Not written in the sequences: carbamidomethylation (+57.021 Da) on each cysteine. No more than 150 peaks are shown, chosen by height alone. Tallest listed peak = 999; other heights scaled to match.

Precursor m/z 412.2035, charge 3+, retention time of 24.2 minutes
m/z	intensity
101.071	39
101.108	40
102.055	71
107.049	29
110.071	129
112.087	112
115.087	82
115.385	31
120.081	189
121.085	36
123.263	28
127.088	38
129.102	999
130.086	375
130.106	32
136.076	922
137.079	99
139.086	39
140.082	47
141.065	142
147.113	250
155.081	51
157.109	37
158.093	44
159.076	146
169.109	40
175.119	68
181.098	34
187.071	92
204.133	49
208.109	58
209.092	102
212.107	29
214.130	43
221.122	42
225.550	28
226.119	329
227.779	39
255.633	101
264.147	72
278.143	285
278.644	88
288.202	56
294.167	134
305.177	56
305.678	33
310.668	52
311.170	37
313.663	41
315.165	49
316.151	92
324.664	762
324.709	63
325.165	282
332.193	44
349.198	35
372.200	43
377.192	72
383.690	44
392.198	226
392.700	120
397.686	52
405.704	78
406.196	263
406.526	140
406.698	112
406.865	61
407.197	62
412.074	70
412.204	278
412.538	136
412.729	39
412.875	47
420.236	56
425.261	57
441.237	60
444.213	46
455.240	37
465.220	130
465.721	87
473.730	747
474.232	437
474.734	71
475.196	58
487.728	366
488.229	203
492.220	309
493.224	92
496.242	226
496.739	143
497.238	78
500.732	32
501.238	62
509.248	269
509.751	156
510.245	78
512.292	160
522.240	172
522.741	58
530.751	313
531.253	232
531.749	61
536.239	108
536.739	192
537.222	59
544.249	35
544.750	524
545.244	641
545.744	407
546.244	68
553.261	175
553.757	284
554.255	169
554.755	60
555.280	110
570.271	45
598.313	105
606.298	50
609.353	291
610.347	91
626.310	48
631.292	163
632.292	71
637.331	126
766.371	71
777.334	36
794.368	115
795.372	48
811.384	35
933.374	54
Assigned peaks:
  147.113 y1+
  372.200 y5++
  214.130 b2+
  377.192 b3+
  492.220 b4+
  324.664 b5++
  811.384 b6+
  406.196 b6++
  487.728 b7++
  544.750 b8++
  129.102 y1-H2O+
  130.086 y1-NH3+
  530.751 y8-H2O++
  475.196 b4-NH3+
  631.292 b5-NH3+
  316.151 b5-NH3++
  397.686 b6-NH3++
  536.239 b8-NH3++
  349.198 a3+
  412.204 precursor+++
  101.108 Imm-K
  112.087 Imm-R-NH3
  136.076 Imm-Y
  130.106 y1-H2O+ isotope
  137.079 Imm-Y isotope
  325.165 b5++ isotope
  406.698 b6++ isotope
  407.197 b6++ 2nd isotope
  412.538 precursor+++ isotope
  412.875 precursor+++ 2nd isotope
  488.229 b7++ isotope
  493.224 b4+ isotope
  531.253 y8-H2O++ isotope
  632.292 b5-NH3+ isotope
Peptide matches:
1) RGYDRYYNK | secure
Modifications: none | Elemental formula: C55H79N17O16 | Matched intensity: 42% | Bond coverage: 7 of 8 | Organism: Mus musculus | Observed mass: 1233.589 Da
Likely interfering peptide: RHFNAPSHIR (3+), giving y1+ 175.119, y2+ 288.202, b2+ 294.167, y3+ 425.261, b3+ 441.237, y4+ 512.292, b4+ 555.280

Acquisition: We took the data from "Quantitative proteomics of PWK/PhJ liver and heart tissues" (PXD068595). The origin of the sample is Mus musculus. Study of the PWK/PhJ mouse as a model of diet-induced steatohepatitis with cardiac dysfunction. Male and female mice housed at thermoneutral or room temperature were fed chow or Western diet, and liver and heart tissues were profiled by label-free proteomics. Recorded for this sample: strain: PWK/PhJ; material: heart. The sample was digested using trypsin. The measurements used Orbitrap Exploris 480 as the mass spectrometer and HCD for fragmentation.